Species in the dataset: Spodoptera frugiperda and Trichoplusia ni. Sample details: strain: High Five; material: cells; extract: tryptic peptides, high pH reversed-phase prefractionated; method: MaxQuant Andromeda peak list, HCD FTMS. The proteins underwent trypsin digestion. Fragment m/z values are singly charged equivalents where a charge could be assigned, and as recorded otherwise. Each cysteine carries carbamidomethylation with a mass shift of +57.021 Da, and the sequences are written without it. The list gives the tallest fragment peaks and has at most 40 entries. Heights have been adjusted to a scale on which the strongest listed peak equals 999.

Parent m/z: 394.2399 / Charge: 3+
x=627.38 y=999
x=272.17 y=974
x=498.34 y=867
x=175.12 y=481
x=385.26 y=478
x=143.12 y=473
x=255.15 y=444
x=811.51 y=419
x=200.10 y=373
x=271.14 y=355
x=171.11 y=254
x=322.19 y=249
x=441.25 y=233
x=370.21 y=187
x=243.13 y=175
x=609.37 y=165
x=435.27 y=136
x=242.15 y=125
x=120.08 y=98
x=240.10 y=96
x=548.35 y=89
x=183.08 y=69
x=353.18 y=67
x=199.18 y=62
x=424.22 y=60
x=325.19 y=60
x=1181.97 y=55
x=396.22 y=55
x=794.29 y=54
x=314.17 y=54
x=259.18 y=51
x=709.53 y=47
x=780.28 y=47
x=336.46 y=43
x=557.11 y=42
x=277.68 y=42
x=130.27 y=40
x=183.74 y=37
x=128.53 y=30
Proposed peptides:
- AVAQALEIIPR | secure
Elemental formula: C53H93N15O15
Mass error: +0.3 ppm
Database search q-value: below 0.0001
Precursor neutral mass: 1179.698 Da
Labelled peaks:
  627.38 y5
  272.17 y2
  498.34 y4
  175.12 y1
  385.26 y3
  143.12 a2
  255.15 y2-NH3
  811.51 y7
  200.10 int. AQ
  271.14 int. AQA
  171.11 b2
  441.25 b5
  370.21 b4
  243.13 int. LE
  609.37 y5-H2O
  242.15 b3
  353.18 b4-NH3
  424.22 b5-NH3
  314.17 int. ALE